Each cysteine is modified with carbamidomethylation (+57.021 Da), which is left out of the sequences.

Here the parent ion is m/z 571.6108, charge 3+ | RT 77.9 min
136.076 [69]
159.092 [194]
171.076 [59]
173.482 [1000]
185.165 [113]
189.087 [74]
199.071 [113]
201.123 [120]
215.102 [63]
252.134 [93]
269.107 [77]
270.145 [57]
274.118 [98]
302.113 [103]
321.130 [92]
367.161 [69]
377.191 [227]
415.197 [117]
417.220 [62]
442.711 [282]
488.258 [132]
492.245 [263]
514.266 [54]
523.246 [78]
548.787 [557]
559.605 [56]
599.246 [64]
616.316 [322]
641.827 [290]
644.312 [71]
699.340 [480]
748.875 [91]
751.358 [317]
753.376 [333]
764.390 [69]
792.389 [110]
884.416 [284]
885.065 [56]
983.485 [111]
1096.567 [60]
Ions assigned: 417.220 y3 | 488.258 y4 | 616.316 y5 | 753.376 y6 | 377.191 y6 2+ | 884.416 y7 | 442.711 y7 2+ | 983.485 y8 | 492.245 y8 2+ | 1096.567 y9 | 548.787 y9 2+ | 641.827 y10 2+ | 699.340 y11 2+ | 748.875 y12 2+ | 792.389 y13 2+ | 199.071 b2-H2O | 599.246 b5-H2O | 189.087 a2 | 215.102 internal-VD | 269.107 internal-MH | 274.118 internal-DW-CO | 302.113 internal-DW | 415.197 internal-DWL | 514.266 internal-VDWL | 159.092 imm(W)
Peptide matches:
  ESVDWLVMHQANQR (99%)
Chemical formula: C73H113N23O23S
Theoretical neutral mass: 1711.8100 Da
Precursor error: +0.3 ppm
Bond coverage: 11 of 13
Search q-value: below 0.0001
Protein match: beta-ketoacyl-[acyl-carrier-protein] synthase III (CHLRE_04g216950v5, A0A2K3DTB8)
Position in protein: 292-305
Protein's organism: Chlamydomonas reinhardtii
Neutral mass: 1711.811 Da

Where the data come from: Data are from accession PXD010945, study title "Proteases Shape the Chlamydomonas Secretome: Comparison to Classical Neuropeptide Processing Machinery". Sample species: Chlamydomonas reinhardtii. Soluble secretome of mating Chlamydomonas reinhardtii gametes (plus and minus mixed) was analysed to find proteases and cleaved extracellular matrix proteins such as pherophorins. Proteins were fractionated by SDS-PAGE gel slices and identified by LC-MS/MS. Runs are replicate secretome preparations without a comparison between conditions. The sample: material: soluble secretome of mating gametes; extract: SDS-PAGE gel slice, tryptic digest. Digestion of the proteins employed trypsin. Fragmentation by HCD; spectra measured on Orbitrap Fusion.